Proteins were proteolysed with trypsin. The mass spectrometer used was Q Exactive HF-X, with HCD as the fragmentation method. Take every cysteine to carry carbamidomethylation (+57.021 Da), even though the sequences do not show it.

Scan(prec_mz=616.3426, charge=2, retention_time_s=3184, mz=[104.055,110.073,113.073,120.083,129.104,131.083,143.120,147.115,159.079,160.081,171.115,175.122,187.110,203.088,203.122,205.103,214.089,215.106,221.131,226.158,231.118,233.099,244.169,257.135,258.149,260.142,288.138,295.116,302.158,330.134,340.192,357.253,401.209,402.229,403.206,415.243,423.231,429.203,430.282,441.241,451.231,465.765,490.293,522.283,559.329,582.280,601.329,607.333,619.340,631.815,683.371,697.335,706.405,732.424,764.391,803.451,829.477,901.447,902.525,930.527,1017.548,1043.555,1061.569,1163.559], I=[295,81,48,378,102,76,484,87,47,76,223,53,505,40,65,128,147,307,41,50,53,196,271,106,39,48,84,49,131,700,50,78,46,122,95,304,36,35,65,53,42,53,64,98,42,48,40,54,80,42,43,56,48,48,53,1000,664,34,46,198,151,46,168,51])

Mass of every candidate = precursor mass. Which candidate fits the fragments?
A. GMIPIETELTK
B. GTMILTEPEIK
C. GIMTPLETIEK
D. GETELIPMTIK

Chosen: C (GIMTPLETIEK).

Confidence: 99%
Ion assignments:
y1: 147.115
y4: 490.293
y5: 619.340
y6: 732.424
y7: 829.477
y7 2+: 415.243
y8: 930.527
y8 2+: 465.765
y9: 1061.569
b2: 171.115
b3: 302.158
b4: 403.206
y1-H2O: 129.104
y2-H2O: 258.149
y5-H2O: 601.329
y9-H2O: 1043.555
y9-H2O 2+: 522.283
a2: 143.120
prec-H2O 2+: 607.333
internal PLE: 340.192
internal TPLE: 441.241
internal PLETIE: 683.371
imm. M: 104.055
Likely interfering peptide: DVDVPFEGVVR (2+, m/z 616.33): y1 175.122, b2 215.106, b3 330.134, b4 429.203, y4 430.282, y5 559.329, y7 803.451, y8 902.525, y9 1017.548